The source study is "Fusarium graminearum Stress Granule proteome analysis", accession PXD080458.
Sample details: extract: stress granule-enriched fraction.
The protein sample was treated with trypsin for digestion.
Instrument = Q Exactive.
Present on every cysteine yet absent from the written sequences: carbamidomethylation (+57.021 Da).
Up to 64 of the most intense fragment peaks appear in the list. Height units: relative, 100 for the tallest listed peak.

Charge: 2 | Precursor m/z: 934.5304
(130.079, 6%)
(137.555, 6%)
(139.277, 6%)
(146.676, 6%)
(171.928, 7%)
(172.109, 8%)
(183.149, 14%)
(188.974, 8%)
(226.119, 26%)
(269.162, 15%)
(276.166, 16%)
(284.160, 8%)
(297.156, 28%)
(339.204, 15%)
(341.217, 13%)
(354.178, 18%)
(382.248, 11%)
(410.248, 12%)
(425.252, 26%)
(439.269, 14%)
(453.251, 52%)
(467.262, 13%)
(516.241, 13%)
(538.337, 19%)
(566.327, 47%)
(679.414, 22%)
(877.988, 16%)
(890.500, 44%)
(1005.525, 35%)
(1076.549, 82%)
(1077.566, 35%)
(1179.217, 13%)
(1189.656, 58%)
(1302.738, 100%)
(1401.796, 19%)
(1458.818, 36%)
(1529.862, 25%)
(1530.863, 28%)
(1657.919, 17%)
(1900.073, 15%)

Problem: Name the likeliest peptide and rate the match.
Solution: LPGAAGVLIADLTTVAETR
Posterior probability: 0.99

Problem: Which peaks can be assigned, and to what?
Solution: 183.149 -> a2; 226.119 -> PGA internal; 276.166 -> y2; 297.156 -> PGAA internal; 339.204 -> b4; 341.217 -> AGVL internal; 354.178 -> PGAAG internal; 382.248 -> a5; 410.248 -> b5; 439.269 -> a6; 467.262 -> b6; 538.337 -> a7; 566.327 -> b7; 679.414 -> b8; 877.988 -> y18²⁺; 890.500 -> y8; 1005.525 -> y9; 1076.549 -> y10; 1189.656 -> y11; 1302.738 -> y12; 1401.796 -> y13; 1458.818 -> y14; 1529.862 -> y15; 1530.863 -> y15 isotope; 1657.919 -> y17

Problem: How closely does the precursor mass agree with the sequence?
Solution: The theoretical value, m/z 934.5280, yields a relative error of +2.6 ppm.